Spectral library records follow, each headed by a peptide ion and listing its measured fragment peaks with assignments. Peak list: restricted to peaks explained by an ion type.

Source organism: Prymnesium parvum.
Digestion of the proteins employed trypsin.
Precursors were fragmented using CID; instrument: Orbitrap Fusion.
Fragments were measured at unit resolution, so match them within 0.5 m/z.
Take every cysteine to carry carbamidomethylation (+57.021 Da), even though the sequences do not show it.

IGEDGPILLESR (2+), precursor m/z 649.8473
(641.28 100.0)[p-H2O 2+] (884.54 84.4)[y8] (415.16 48.1)[b4] (391.26 28.8)[y3] (999.63 27.4)[y9]
(827.44 24.5)[y7] (504.23 23.0)[y4] (262.10 22.6)[y2]
Match confidence: firm, 99%

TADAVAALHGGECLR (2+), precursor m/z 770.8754
(828.36 100.0)[y7] (1083.53 60.4)[y10] (691.24 55.9)[y6] (1012.63 54.6)[y9] (850.49 50.2)[b9]
(761.86 45.4)[p-H2O 2+] (941.35 41.8)[y8] (582.26 30.6)[b7-H2O] (851.37 29.2)[b9 isotope] (829.44 27.4)[y7 isotope]
(695.41 24.4)[b8-H2O] (1084.68 18.7)[y10 isotope] (1013.59 18.5)[y9 isotope] (713.36 16.5)[b8] (542.30 15.8)[y10 2+]
(430.16 15.3)[a5 or y3-H2O] (942.45 15.2)[y8 isotope] (634.31 14.7)[y5] (720.40 14.1)[y14 2+] (559.22 13.2)[y4-H2O]
(511.21 12.9)[b6-H2O] (600.12 11.6)[b7] (1366.44 11.2)[b14]
Match confidence: firm, 99%